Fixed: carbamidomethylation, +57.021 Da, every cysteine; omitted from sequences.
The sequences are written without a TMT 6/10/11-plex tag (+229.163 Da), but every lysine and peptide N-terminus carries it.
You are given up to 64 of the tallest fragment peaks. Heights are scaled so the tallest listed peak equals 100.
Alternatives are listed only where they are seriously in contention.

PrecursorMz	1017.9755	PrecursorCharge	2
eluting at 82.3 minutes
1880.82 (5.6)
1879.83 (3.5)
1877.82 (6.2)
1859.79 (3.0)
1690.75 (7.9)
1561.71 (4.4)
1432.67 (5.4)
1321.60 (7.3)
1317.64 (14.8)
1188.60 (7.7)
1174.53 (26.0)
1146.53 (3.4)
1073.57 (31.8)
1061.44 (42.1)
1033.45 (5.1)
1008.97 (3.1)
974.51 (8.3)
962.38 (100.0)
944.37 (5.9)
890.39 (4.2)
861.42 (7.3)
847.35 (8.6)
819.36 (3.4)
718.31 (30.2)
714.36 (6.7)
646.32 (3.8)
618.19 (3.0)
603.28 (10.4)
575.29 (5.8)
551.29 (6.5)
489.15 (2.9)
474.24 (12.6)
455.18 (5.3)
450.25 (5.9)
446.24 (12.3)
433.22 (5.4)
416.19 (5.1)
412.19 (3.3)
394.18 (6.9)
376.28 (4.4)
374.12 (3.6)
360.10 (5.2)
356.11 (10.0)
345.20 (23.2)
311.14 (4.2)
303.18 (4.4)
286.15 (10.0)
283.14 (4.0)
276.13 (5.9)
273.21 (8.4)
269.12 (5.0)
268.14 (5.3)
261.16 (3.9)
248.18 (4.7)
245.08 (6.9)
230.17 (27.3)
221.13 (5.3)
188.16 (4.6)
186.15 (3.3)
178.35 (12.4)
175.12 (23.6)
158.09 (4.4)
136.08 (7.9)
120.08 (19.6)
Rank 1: DEEDEDVLFYTFQR
Match probability: 99%
Close rivals: none found
Chemical formula: C88[13C]4H132N19[15N]O32; Precursor error: -2.8 ppm; Neutral mass: 2033.936 Da; Residues whose order the peaks leave open: none
Fragment ions:
1880.82 (5.6) "?"
1879.83 (3.5) "?"
1877.82 (6.2) "?"
1859.79 (3.0) "?"
1690.75 (7.9) "y13"
1561.71 (4.4) "y12"
1432.67 (5.4) "y11"
1321.60 (7.3) "b9"
1317.64 (14.8) "y10"
1188.60 (7.7) "y9"
1174.53 (26.0) "b8"
1146.53 (3.4) "a8"
1073.57 (31.8) "y8"
1061.44 (42.1) "b7"
1033.45 (5.1) "a7"
1008.97 (3.1) "parent-H2O++"
974.51 (8.3) "y7"
962.38 (100.0) "b6"
944.37 (5.9) "b6-H2O"
890.39 (4.2) "?"
861.42 (7.3) "y6"
847.35 (8.6) "b5"
819.36 (3.4) "a5"
718.31 (30.2) "b4"
714.36 (6.7) "y5"
646.32 (3.8) "?"
618.19 (3.0) "?"
603.28 (10.4) "b3"
575.29 (5.8) "a3"
551.29 (6.5) "y4"
489.15 (2.9) "int EDED"
474.24 (12.6) "b2"
455.18 (5.3) "?"
450.25 (5.9) "y3"
446.24 (12.3) "a2"
433.22 (5.4) "y3-NH3"
416.19 (5.1) "?"
412.19 (3.3) "int FYT"
394.18 (6.9) "int FYT-H2O"
376.28 (4.4) "?"
374.12 (3.6) "int EED"
360.10 (5.2) "int DED"
356.11 (10.0) "int EED-H2O"
345.20 (23.2) "b1"
311.14 (4.2) "int FY"
303.18 (4.4) "y2"
286.15 (10.0) "y2-NH3"
283.14 (4.0) "int FY-CO"
276.13 (5.9) "int FQ"
273.21 (8.4) "?"
269.12 (5.0) "?"
268.14 (5.3) "?"
261.16 (3.9) "int LF"
248.18 (4.7) "?"
245.08 (6.9) "int ED"
230.17 (27.3) "intact tag"
221.13 (5.3) "?"
188.16 (4.6) "?"
186.15 (3.3) "?"
178.35 (12.4) "?"
175.12 (23.6) "y1"
158.09 (4.4) "y1-NH3"
136.08 (7.9) "immonium Y"
120.08 (19.6) "immonium F"

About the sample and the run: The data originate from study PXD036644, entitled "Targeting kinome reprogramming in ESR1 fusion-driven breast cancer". The study's record names Homo sapiens and Mus musculus. Experimental condition: material: patient-derived xenograft tumor; clinical group: ER-positive breast cancer; fraction: 05. The sample was digested using trypsin. Data were collected with HCD fragmentation on LTQ Orbitrap.